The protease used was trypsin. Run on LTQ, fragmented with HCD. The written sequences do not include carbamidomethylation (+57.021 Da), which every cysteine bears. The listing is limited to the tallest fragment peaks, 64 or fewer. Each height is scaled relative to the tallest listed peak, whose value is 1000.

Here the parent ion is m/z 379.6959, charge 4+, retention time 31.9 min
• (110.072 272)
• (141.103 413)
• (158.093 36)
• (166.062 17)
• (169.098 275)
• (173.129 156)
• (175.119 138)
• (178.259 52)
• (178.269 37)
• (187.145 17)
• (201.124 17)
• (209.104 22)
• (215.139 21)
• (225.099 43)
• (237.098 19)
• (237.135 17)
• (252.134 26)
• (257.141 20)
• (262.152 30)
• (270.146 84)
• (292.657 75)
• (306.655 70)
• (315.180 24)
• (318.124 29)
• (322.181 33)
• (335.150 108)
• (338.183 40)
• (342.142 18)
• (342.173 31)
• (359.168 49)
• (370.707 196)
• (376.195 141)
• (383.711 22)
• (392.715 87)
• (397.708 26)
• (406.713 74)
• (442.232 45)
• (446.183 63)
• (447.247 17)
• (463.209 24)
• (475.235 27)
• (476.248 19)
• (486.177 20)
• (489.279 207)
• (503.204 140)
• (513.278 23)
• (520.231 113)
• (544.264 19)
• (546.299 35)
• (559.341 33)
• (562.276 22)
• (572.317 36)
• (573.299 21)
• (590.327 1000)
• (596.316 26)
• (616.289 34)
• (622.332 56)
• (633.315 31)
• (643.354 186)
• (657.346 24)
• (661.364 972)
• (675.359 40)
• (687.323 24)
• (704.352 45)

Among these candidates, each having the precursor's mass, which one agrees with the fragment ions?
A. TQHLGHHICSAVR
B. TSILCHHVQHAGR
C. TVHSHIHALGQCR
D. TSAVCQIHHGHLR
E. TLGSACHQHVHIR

The answer is C, TVHSHIHALGQCR.

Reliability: 0.99
Annotated peaks: H immonium (110.072), y1-NH3 (158.093), a2 (173.129), y1 (175.119), b2 (201.124), y2-NH3 (318.124), y2 (335.150), b3 (338.183), b7-H2O 2+ (397.708), b7 2+ (406.713), b8 2+ (442.232), y3-NH3 (446.183), y3 (463.209), y4-NH3 (503.204), y4 (520.231), b5-H2O (544.264), b5 (562.276), y5-NH3 (616.289), y5 (633.315), b6-H2O (657.346), b6 (675.359), y6-NH3 (687.323), y6 (704.352)